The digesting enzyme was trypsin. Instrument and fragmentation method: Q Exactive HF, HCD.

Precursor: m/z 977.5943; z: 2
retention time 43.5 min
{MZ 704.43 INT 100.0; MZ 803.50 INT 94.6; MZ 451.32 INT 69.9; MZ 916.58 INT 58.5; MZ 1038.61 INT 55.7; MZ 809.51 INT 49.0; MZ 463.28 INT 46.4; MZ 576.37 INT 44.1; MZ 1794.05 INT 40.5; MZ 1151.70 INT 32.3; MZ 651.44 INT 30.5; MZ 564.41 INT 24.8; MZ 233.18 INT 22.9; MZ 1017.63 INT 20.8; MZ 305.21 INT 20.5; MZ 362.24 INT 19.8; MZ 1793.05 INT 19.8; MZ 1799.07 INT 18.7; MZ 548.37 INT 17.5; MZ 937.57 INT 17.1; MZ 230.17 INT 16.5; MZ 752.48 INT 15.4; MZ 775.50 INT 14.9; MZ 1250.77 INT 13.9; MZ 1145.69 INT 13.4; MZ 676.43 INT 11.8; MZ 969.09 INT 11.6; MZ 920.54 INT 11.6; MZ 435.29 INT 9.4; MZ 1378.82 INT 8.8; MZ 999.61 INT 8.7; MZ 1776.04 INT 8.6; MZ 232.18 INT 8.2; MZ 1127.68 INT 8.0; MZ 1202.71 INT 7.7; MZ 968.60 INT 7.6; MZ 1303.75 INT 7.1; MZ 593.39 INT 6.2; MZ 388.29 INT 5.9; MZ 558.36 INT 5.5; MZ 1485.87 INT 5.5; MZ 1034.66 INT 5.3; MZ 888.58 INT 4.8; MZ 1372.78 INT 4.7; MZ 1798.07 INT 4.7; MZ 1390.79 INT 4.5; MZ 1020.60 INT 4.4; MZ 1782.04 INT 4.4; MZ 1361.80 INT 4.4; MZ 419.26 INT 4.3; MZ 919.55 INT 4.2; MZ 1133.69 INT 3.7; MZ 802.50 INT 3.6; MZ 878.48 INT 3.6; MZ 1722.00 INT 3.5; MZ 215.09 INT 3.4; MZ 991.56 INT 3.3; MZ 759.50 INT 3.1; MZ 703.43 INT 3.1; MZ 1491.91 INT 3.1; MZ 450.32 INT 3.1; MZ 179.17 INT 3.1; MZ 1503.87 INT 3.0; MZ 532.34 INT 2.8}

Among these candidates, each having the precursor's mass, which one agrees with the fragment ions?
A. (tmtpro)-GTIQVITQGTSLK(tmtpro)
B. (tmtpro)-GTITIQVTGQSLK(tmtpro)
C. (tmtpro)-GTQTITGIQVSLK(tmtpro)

Answer A: (tmtpro)-GTIQVITQGTSLK(tmtpro). b and y ions matched to peaks: 23 for A, 13 for B and 9 for C.

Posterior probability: 99%
Assignments:
| m/z | ion |
|---|---|
| 305.21 | intact tag |
| 362.24 | b1 |
| 435.29 | a2 |
| 451.32 | y1 |
| 463.28 | b2 |
| 548.37 | a3 |
| 558.36 | b3-18 |
| 564.41 | y2 |
| 576.37 | b3 |
| 651.44 | y3 |
| 676.43 | a4 |
| 704.43 | b4 |
| 752.48 | y4 |
| 775.50 | a5 |
| 803.50 | b5 |
| 809.51 | y5 |
| 888.58 | a6 |
| 916.58 | b6 |
| 919.55 | y6-18 |
| 920.54 | y6-17 |
| 937.57 | y6 |
| 968.60 | p-18^2+ |
| 969.09 | p-17^2+ |
| 999.61 | b7-18 |
| 1017.63 | b7 |
| 1020.60 | y7-18 |
| 1038.61 | y7 |
| 1127.68 | b8-18 |
| 1133.69 | y8-18 |
| 1145.69 | b8 |
| 1151.70 | y8 |
| 1202.71 | b9 |
| 1250.77 | y9 |
| 1303.75 | b10 |
| 1361.80 | y10-17 |
| 1372.78 | b11-18 |
| 1378.82 | y10 |
| 1390.79 | b11 |
| 1485.87 | b12-18 |
| 1491.91 | y11 |
| 1503.87 | b12 |